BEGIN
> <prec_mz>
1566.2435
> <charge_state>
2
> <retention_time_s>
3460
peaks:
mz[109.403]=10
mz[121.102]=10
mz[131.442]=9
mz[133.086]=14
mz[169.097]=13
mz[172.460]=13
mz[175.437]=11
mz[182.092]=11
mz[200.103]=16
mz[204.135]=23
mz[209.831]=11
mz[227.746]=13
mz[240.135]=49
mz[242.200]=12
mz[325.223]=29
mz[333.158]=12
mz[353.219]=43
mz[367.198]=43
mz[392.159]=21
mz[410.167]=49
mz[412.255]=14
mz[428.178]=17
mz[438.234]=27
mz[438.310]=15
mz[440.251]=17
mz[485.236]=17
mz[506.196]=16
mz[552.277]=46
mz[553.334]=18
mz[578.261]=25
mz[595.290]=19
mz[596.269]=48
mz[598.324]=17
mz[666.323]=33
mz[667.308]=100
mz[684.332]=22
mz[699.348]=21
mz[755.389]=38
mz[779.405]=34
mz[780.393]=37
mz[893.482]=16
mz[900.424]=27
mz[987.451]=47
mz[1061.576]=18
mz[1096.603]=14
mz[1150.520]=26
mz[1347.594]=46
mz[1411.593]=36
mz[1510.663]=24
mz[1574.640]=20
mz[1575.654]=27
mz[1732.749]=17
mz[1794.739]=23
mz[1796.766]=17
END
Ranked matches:
* QAGTSPAAILSVLQGYYGGM(+15.99)YSSNFNAYGK (confidence 90%)
Molecular formula: C140H207N35O45S; Residues whose order the peaks leave open: Q1-A2, G3-A8, I9-V12, L13-Q14, G15-Y16, G18-M20, S23-N24, G29-K30
Interpreted peaks: 169.10 = internal PA, 182.09 = b2-18, 200.10 = b2, 204.14 = y2, 240.14 = internal PAA, 333.16 = internal FNA, 353.22 = internal PAAI, 367.20 = y3, 428.18 = b5-17, 438.23 = y4, 552.28 = y5, 553.33 = internal PAAILS, 595.29 = b7-18, 596.27 = b7-17, 666.32 = b8-18, 667.31 = b8-17, 684.33 = b8, 699.35 = y6, 779.41 = b9-18, 780.39 = b9-17, 893.48 = b10-17, 900.42 = y8, 987.45 = y9, 1096.60 = b12, 1150.52 = y10, 1347.59 = y13-64, 1411.59 = y13, 1510.66 = y14-64, 1574.64 = y14, 1575.65 = y14 isotope, 1794.74 = y16

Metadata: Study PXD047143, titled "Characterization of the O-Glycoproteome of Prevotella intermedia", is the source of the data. Taxonomy: Prevotella intermedia ATCC 25611 = DSM 20706. Digest: trypsin. Recorded on Orbitrap Fusion Lumos.